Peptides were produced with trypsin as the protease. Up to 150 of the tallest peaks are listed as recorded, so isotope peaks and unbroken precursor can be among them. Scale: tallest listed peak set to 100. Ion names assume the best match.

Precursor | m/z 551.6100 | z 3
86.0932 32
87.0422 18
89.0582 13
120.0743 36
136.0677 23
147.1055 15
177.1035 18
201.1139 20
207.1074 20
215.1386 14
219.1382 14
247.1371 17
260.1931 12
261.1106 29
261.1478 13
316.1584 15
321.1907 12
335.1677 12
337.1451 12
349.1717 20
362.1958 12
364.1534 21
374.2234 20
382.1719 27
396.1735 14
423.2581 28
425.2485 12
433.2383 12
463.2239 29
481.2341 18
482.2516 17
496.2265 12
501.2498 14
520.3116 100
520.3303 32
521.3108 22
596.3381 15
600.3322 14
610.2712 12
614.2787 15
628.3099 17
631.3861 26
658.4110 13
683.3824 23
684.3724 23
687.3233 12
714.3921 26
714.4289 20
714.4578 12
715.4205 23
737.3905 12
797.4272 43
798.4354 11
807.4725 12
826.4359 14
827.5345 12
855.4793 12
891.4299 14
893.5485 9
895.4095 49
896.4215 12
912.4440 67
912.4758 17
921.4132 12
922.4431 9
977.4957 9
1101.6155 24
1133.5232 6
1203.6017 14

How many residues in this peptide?
It has 13 residues.

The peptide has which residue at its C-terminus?
K (lysine).

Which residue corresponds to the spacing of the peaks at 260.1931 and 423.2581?
The gap comes to 163.0650. The residue that fits is tyrosine (Y), residue mass 163.0633.

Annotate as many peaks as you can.
m/z 260.1931: y2
m/z 423.2581: y3
m/z 520.3116: y4
m/z 683.3824: y5
m/z 912.4440: y7
m/z 628.3099: b5
m/z 1133.5232: b9
m/z 895.4095: y7-NH3
m/z 382.1719: FSF internal
m/z 521.3108: y4 M+1

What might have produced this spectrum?
VFSFFIDNYPYLK (confidence 0.99)

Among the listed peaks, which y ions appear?
y2, y3, y4, y5 and y7.